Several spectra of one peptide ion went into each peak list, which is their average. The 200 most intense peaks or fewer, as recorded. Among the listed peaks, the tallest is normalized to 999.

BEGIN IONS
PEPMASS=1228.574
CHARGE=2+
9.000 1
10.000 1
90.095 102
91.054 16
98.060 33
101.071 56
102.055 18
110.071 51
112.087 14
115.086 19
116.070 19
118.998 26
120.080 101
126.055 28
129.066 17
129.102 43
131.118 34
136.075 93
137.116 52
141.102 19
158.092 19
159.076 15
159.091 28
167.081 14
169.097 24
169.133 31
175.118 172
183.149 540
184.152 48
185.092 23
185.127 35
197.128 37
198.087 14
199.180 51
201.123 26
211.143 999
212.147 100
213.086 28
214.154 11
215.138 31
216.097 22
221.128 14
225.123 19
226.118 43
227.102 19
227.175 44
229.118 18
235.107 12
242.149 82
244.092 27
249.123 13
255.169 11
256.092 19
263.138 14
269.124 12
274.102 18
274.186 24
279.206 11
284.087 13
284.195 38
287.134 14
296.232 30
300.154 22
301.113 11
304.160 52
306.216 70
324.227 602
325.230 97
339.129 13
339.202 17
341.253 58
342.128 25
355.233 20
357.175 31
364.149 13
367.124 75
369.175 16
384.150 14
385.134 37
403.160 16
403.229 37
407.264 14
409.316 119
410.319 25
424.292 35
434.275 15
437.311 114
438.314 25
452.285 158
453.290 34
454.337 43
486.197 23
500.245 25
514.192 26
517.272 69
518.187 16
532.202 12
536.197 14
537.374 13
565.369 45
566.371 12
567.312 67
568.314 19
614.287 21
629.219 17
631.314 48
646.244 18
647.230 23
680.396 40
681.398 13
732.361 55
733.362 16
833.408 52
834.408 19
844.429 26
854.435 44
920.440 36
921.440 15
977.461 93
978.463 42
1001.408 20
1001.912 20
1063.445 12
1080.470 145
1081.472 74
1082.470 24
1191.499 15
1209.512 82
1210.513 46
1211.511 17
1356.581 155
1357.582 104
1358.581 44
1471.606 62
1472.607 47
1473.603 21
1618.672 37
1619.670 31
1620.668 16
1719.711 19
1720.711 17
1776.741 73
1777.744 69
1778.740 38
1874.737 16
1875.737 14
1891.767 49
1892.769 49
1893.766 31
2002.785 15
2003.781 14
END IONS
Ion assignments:
y1 +R	175.118
y2 +E	304.160
y3 +V	403.229
y4 +N	517.272
y5 +N	631.314
y6 +T	732.361
y7 +T	833.408
y8 +S	920.440
y9 +G	977.461
y10 +C	1080.470
y11 +E	1209.512
y12 +F	1356.581
y13 +D	1471.606
y14 +F	1618.672
y15 +T	1719.711
y16 +G	1776.741
y17 +N[Deamidated]	1891.767
b2 +IP	211.143
b3 +L	324.227
b4 +L	437.311
b5 +Q	565.369
b6 +N[Deamidated]	680.396
y1-NH3	158.092
y2-NH3	287.134
y4-NH3	500.245
y5-NH3	614.287
y10-NH3	1063.445
y11-H2O	1191.499
y17-NH3	1874.737
y18-NH3	2002.785
y18-H2O^2	1001.408
b3-H2O	306.216
a2	183.149
a3	296.232
a4	409.316
a5	537.374
internal GT	159.076
internal TN-H2O	198.087
internal LL-CO	199.180
internal VE-CO	201.123
internal LQ-CO	214.154
internal TN	216.097
internal TF-CO	221.128
internal LL	227.175
internal VE	229.118
internal LQ	242.149
internal QN[Deamidated]	244.092
internal TF	249.123
internal N[Deamidated]GT-H2O	256.092
internal N[Deamidated]GT	274.102
internal QN[Deamidated]G	301.113
internal LLQ	355.233
internal LQN[Deamidated]	357.175
internal TFD	364.149
internal PLLQ	452.285
internal PLLQN[Deamidated]	567.312
Imm-Q	101.071
Imm-E	102.055
Imm-R-NH3	112.087
Imm-F	120.080
a2+i	184.152
b2+i	212.147
b3+i	325.230
a4+i	410.319
b4+i	438.314
internal PLLQ+i	453.290
b5+i	566.371
internal PLLQN[Deamidated]+i	568.314
b6+i	681.398
y6+i	733.362
y7+i	834.408
y8+i	921.440
y9+i	978.463
y18-H2O^2+i	1001.912
y10+i	1081.472
y10+2i	1082.470
y11+i	1210.513
y11+2i	1211.511
y12+i	1357.582
y12+2i	1358.581
y13+i	1472.607
y13+2i	1473.603
y14+i	1619.670
y14+2i	1620.668
y15+i	1720.711
y16+i	1777.744
y16+2i	1778.740
y17-NH3+i	1875.737
y17+i	1892.769
y17+2i	1893.766
y18-NH3+i	2003.781
Rank 1: IPLLQN[Deamidated]GTFDFECGSTTNNVER - 0.99
Modified residues: deamidation on N6 | Formula: C105H162N28O38S | Intensity explained: 78% | Residues whose order the peaks leave open: I1-P2

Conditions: Sampled organism(s): Escherichia coli. Ions fragmented via HCD.